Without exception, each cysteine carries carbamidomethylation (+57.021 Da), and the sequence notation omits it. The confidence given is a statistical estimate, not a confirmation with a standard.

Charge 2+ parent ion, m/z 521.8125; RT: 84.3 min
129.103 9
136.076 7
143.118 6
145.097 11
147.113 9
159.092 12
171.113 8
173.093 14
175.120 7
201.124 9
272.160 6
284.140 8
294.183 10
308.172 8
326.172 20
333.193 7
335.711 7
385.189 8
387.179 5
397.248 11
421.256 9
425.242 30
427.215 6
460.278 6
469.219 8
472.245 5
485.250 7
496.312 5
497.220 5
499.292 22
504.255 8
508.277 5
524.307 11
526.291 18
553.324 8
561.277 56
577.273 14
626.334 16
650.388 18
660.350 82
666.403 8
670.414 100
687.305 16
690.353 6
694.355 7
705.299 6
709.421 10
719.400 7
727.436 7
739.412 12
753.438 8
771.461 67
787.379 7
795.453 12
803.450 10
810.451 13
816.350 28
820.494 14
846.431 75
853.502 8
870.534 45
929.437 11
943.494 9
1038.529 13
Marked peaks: 670.414 -> y6+ | 771.461 -> y7+ | 870.534 -> y8+ | 425.242 -> PLDV internal | 326.172 -> PLD internal | 173.093 -> b2+ | 524.307 -> PLDVV internal | 145.097 -> a2+ | 147.113 -> y1+ | 129.103 -> y1-H2O+ | 853.502 -> y8-NH3+ | 335.711 -> y6++ | 460.278 -> y4+ | 272.160 -> b3+
Candidate peptides:
#1 TAVTPLDVVK 99%
Mods: none
Chemical formula: C47H83N11O15
Calculated monoisotopic mass: 1041.6070 Da
Error: +3.3 ppm
Explained intensity: 34%
Bonds covered: 5 of 9
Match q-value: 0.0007
Source protein: Phosphate carrier protein, putative (BN1205_029620, B9PRN1)
Location: 202-211
Neutral mass: 1041.610 Da
Specificity: one end was not made by the enzyme

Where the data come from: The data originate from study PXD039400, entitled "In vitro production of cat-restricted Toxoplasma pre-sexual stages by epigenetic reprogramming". Organisms in this study: Homo sapiens and Toxoplasma gondii RH. Conditions of this sample: strain: RH AP2XII-1 mAID / AP2XI-2 mAID; material: infected human foreskin fibroblast cells; genotype: AP2XII-1 and AP2XI-2 conditional double knockdown (auxin-inducible degron); treatment: indole-3-acetic acid (AP2 depletion); time: 48 h; medium: DMEM with 10% fetal bovine serum. For digestion, trypsin was used. Tandem mass spectra were obtained on Q Exactive HF.